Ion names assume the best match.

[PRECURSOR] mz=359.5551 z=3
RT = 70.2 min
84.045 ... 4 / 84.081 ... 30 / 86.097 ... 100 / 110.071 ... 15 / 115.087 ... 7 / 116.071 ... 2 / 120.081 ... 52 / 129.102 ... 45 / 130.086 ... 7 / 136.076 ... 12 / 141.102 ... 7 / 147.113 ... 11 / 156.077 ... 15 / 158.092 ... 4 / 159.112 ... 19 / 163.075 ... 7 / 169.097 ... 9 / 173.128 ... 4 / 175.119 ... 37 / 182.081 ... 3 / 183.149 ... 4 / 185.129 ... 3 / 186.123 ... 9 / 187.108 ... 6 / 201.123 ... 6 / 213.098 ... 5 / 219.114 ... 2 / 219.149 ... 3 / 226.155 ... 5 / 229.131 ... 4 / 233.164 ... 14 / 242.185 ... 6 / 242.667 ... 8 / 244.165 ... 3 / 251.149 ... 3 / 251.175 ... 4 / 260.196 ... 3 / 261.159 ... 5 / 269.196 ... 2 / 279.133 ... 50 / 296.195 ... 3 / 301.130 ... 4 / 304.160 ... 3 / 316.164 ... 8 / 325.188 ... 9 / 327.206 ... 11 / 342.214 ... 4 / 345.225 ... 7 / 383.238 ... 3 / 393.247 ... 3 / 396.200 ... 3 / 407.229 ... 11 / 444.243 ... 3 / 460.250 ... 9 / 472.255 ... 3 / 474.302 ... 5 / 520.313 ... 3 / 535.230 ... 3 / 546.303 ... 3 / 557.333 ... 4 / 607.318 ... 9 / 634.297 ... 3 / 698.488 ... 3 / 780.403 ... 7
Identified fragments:
182.081,y1
279.133,y2
407.229,y3
520.313,y4
242.185,b2
393.247,b4-NH3
327.206,b6-NH3++
316.164,int. PAF
84.081,imm K-NH3
86.097,imm L/I
120.081,imm F
136.076,imm Y
Putative peptide: LKPAFIKPY
Estimated probability: 0.98
PTMs: none; Formula: C55H85N11O11; Calculated monoisotopic mass: 1075.6430 Da; Mass error: +0.4 ppm; Intensity explained: 44%; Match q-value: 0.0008; Organism: Mus musculus; Measured neutral mass: 1075.643 Da; Specificity: one end was not made by the enzyme; Order taken from the database: L1-K2, P3-F5

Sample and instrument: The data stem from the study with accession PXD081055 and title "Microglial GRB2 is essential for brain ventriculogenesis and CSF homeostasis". In terms of species, the sample is from Mus musculus. Sample conditions: material: whole brain; genotype: wild type (Grb2 fl/fl control). Digestion enzyme: trypsin. Peptides were fragmented with HCD and the spectra were recorded on Q Exactive Plus.